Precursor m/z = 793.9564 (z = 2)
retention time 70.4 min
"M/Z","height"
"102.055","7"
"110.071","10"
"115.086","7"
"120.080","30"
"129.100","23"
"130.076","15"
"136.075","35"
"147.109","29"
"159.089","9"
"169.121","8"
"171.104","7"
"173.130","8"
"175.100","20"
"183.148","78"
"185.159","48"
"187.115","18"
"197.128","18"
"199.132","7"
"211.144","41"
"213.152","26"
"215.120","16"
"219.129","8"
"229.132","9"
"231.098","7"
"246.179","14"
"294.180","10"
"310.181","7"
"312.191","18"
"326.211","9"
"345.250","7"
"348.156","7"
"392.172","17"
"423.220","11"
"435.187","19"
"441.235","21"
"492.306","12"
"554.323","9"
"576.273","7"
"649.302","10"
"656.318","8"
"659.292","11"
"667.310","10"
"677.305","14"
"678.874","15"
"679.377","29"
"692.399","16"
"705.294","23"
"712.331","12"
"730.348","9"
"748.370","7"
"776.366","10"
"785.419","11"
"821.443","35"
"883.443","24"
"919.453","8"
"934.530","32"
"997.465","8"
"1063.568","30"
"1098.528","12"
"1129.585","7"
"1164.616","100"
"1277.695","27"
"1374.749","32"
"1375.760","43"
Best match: IVPLTEIEAEFVVK
ID confidence: very high, 99%
Modified residues: none; Formula: C75H123N15O22; Calculated mass: 1585.8967 Da; Precursor error: +1.0 ppm; Share of listed intensity explained: 38%; Order taken from the database: I1-V2, A9-F11, V13-K14
Ions assigned: y2 = 246.179, y3 = 345.250, y6 = 692.399, y7 = 821.443, y8 = 934.530, y9 = 1063.568, y10 = 1164.616, y11 = 1277.695, y12 = 1374.749, y12-H2O^2 = 678.874, PLT-H2O internal = 294.180, PLT internal = 312.191, AEF internal = 348.156, PLTE internal = 441.235, PLTEI internal = 554.323, immonium E = 102.055, immonium F = 120.080, y12 13C = 1375.760

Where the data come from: Proteolysis: trypsin.